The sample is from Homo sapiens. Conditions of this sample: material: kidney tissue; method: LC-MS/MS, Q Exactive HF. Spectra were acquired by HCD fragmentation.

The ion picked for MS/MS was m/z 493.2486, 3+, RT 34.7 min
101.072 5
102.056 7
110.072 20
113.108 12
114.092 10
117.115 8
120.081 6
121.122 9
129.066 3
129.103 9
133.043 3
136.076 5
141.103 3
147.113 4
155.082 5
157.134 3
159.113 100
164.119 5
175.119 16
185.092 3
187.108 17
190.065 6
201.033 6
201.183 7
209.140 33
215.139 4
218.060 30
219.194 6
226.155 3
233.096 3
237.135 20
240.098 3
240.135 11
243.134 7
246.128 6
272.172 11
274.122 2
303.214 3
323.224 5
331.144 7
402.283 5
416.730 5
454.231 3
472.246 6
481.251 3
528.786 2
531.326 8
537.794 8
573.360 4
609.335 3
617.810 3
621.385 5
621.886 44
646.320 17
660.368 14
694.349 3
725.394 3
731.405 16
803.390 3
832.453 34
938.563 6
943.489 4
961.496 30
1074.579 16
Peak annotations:
102.056: immonium E
133.043: immonium C(cam)
159.113: a(2)
175.119: y(1)
187.108: b(2)
190.065: internal-GC[+57.0215]-28
215.139: internal-LE-28
218.060: internal-GC[+57.0215]
243.134: internal-LE
246.128: internal-C[+57.0215]L-28
274.122: internal-C[+57.0215]L
303.214: y(2)
331.144: internal-GC[+57.0215]L
402.283: y(3)
416.730: y(7)(2+)
472.246: y(8)-18(2+)
481.251: y(8)(2+)
528.786: y(9)-18(2+)
531.326: y(4)
537.794: y(9)(2+)
617.810: y(10)(2+)
646.320: y(11)(2+)
660.368: y(5)
731.405: y(6)
832.453: y(7)
943.489: y(8)-18
961.496: y(8)
1074.579: y(9)
Candidate: SVGC[+57.0215]LETAEEVKR
Match probability: 0.99
Elemental formula: C60H104N18O23S
Error: -0.2 ppm
Organism: Homo sapiens
Order taken from the database: S1-V2